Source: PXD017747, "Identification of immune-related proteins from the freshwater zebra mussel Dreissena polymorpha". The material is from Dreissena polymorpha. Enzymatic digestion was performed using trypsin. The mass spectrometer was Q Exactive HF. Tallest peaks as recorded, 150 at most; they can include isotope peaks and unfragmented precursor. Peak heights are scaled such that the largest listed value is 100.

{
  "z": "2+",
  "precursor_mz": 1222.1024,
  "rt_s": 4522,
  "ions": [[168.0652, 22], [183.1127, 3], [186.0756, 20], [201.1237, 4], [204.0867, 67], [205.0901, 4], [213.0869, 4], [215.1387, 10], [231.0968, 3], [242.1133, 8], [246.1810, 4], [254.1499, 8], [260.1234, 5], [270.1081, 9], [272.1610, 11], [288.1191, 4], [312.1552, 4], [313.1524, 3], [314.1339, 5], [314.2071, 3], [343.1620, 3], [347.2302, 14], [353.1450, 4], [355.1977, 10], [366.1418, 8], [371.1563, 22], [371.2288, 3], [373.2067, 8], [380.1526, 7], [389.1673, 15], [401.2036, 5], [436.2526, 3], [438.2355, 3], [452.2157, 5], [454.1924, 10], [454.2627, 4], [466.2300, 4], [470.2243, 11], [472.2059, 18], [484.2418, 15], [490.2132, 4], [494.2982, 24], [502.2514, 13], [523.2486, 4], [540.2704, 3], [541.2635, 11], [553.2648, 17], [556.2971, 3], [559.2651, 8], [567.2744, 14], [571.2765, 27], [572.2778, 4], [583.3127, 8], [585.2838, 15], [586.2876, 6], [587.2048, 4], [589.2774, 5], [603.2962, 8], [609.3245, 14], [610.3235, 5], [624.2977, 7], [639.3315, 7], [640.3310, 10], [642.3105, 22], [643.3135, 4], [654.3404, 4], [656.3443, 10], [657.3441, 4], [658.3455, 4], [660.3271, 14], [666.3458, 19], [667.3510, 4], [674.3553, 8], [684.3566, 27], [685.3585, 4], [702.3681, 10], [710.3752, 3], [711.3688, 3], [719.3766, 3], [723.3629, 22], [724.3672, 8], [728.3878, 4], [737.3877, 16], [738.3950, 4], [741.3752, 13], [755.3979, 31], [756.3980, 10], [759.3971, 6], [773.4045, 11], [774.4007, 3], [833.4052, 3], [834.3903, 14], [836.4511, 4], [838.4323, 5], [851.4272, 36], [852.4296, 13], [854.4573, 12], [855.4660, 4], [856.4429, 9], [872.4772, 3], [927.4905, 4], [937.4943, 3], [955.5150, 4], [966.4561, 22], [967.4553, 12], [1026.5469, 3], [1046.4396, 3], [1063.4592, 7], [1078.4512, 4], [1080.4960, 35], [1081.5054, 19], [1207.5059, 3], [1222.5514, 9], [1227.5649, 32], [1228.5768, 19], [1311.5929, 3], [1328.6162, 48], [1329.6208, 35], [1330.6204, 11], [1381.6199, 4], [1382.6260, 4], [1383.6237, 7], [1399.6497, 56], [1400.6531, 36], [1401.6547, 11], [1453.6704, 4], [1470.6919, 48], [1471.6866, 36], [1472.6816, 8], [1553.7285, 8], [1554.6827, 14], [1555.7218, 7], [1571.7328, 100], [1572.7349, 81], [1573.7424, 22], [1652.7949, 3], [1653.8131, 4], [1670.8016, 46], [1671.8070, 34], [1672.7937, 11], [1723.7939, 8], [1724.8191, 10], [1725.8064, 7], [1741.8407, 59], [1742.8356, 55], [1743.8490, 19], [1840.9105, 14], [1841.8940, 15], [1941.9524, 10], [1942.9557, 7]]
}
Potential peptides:
#1 LTGTETVAVTAATFNDQNDFTVK (confidence 0.99)
Theoretical neutral mass: 2442.1914 Da
Mass error: -0.5 ppm
Matched intensity: 67%
Bond coverage: 20 of 22
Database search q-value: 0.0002
Protein's organism: Dreissena polymorpha
Residues the ladder does not order: L1-T2, V22-K23
Assigned peaks: y(2) (246.1810); y(3) (347.2302); y(4) (494.2982); y(5) (609.3245); y(6) (723.3629); y(7) (851.4272); y(8) (966.4561); y(9) (1080.4960); y(10) (1227.5649); y(11) (1328.6162); y(12) (1399.6497); y(13) (1470.6919); y(14) (1571.7328); y(15) (1670.8016); y(16) (1741.8407); y(17) (1840.9105); y(18) (1941.9524); b(2) (215.1387); b(3) (272.1610); b(4) (373.2067); b(5) (502.2514); b(6) (603.2962); b(7) (702.3681); b(8) (773.4045); b(9) (872.4772); y(11)-NH3 (1311.5929); y(12)-NH3 (1382.6260); y(13)-NH3 (1453.6704); y(14)-H2O (1553.7285); y(15)-H2O (1652.7949); y(16)-NH3 (1724.8191); b(3)-H2O (254.1499); b(4)-H2O (355.1977); b(5)-H2O (484.2418); b(6)-H2O (585.2838); b(7)-H2O (684.3566); b(8)-H2O (755.3979); b(9)-H2O (854.4573); b(10)-H2O (955.5150); b(11)-H2O (1026.5469); TV-H2O internal (183.1127); TV internal (201.1237); TE-H2O internal (213.0869); TE internal (231.0968); TGT-H2O internal (242.1133); TGT internal (260.1234); GTE-H2O internal (270.1081); GTE internal (288.1191); TVAV internal (371.2288); TGTE internal (389.1673); ETVA internal (401.2036); b(6)-H2O 13C (586.2876); y(5) 13C (610.3235); b(7)-H2O 13C (685.3585); y(6) 13C (724.3672); b(8)-H2O 13C (756.3980); b(8) 13C (774.4007); y(7) 13C (852.4296); b(9)-H2O 13C (855.4660); y(8) 13C (967.4553); y(9) 13C (1081.5054); y(10) 13C (1228.5768); y(11) 13C (1329.6208); y(11) 13C2 (1330.6204); y(12)-NH3 13C (1383.6237); y(12) 13C (1400.6531); y(12) 13C2 (1401.6547); y(13) 13C (1471.6866); y(13) 13C2 (1472.6816); y(14) 13C (1572.7349); y(14) 13C2 (1573.7424); y(15) 13C (1671.8070); y(16) 13C (1742.8356); y(16) 13C2 (1743.8490); y(18) 13C (1942.9557)